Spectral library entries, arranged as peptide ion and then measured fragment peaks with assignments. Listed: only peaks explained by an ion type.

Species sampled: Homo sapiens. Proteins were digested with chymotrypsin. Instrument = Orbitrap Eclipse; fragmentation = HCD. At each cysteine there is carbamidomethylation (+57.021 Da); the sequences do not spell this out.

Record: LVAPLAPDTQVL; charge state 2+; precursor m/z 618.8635
[132.10, 55] [y1] [185.16, 68] [a2] [213.16, 100] [b2] [231.17, 49] [y2] [282.18, 97] [internal APL] [284.20, 47] [b3] [296.13, 23] [internal PDT-H2O] [314.14, 16] [internal PDT] [329.18, 19] [internal TQV] [353.22, 31] [internal APLA]
[381.25, 13] [b4] [442.19, 100] [internal PDTQ] [494.26, 17] [internal PLAPD] [494.33, 39] [b5] [537.38, 24] [a6] [541.26, 56] [internal PDTQV] [565.37, 95] [b6] [654.34, 18] [y6-H2O] [672.36, 78] [y6] [725.39, 15] [y7-H2O]
[878.50, 14] [b9] [1006.56, 47] [b10]
Estimated probability: 0.99

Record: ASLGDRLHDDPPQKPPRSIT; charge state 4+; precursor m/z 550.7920
[131.08, 7] [a2] [159.08, 7] [b2] [173.13, 11] [internal SL-CO] [195.11, 3] [internal PP] [198.12, 2] [internal PQ-CO] [201.12, 3] [internal SL] [226.12, 8] [internal PQ] [251.15, 2] [internal LH] [254.15, 3] [b3-H2O] [323.17, 7] [internal PPQ]
[335.70, 11] [y6(2+)] [354.21, 4] [internal PQK] [451.27, 9] [internal PPQK] [512.30, 14] [y9(2+)] [531.76, 3] [b10-H2O(2+)] [540.76, 18] [b10(2+)] [560.83, 100] [y10(2+)] [573.34, 16] [y5] [589.29, 8] [b11(2+)] [600.31, 2] [b6]
[643.67, 7] [y17(3+)] [652.37, 2] [y6-H2O] [670.39, 74] [y6] [681.37, 3] [y18(3+)] [710.37, 6] [y19(3+)] [798.48, 12] [y7] [850.45, 3] [b8] [909.52, 4] [y8-NH3] [926.54, 5] [y8] [965.48, 3] [b9]
[1023.59, 11] [y9] [1080.51, 12] [b10] [1120.65, 5] [y10]
Estimated probability: 0.99

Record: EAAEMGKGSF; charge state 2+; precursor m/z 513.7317
[120.08, 46] [imm(F)] [166.09, 46] [y1] [173.09, 82] [a2] [183.08, 27] [b2-H2O] [201.09, 100] [b2] [253.12, 12] [y2] [254.11, 27] [b3-H2O] [272.13, 15] [b3] [292.13, 8] [y3-H2O] [310.14, 11] [y3]
[317.16, 17] [internal MGK] [374.19, 14] [internal MGKG] [383.16, 24] [b4-H2O] [438.24, 37] [y4] [477.25, 9] [y5-H2O] [495.26, 90] [y5] [608.29, 16] [y6-H2O] [626.30, 92] [y6] [737.33, 48] [y7-H2O] [755.35, 25] [y7]
[826.38, 36] [y8]
Estimated probability: 0.99

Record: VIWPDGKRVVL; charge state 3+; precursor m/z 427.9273
[132.10, 14] [y1] [159.09, 74] [imm(W)] [185.16, 82] [a2] [213.16, 15] [b2] [336.23, 13] [y6(2+)] [393.74, 10] [y7(2+)] [433.26, 6] [y8-H2O(2+)] [442.27, 85] [y8(2+)] [483.34, 6] [internal KRVV] [486.34, 11] [y4]
[526.80, 26] [y9-NH3(2+)] [535.31, 21] [y9(2+)] [671.46, 56] [y6] [786.48, 48] [y7] [883.54, 100] [y8]
Estimated probability: 0.99